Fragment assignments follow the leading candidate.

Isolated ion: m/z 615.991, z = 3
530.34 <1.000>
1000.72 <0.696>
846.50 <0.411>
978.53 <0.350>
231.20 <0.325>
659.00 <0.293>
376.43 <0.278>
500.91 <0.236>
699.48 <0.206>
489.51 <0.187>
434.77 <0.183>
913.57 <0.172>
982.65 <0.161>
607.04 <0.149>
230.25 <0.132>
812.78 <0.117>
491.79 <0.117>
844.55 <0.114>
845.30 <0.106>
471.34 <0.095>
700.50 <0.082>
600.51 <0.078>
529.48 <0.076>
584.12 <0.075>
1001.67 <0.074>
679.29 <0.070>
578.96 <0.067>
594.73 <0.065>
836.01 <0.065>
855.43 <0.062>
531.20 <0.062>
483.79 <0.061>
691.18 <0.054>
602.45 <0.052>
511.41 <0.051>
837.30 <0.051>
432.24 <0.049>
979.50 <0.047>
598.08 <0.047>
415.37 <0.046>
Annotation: {"y1": 376.43, "y2": 489.51, "y5": 846.50, "y9 2+": 659.00, "b2": 415.37, "b3": 530.34, "b7": 1000.72, "b7 2+": 500.91, "y2-H2O": 471.34, "y3-H2O": 600.51, "b7-H2O": 982.65, "b3 isotope": 531.20, "b7 isotope": 1001.67}
Call: [+229.1629]-NADGYIDLDELK[+229.1629] and a sodium ion in place of a proton (+21.982 Da), position not fixed by the fragments (confidence 90%)
Protein match: Troponin C, slow skeletal and cardiac muscles (Tnnc1, P19123)
Measured neutral mass: 1844.951 Da

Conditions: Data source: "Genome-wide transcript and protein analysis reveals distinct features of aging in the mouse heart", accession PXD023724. Source organism: Mus musculus. Recorded for this sample: strain: Diversity Outbred; material: heart; mixed in run: 10 mice of ages 6, 12 and 18 months, both sexes. The protein sample was treated with trypsin for digestion. The spectra come from Orbitrap Fusion, and fragmentation was by CID. Expect fragment mass errors of up to 0.5 m/z.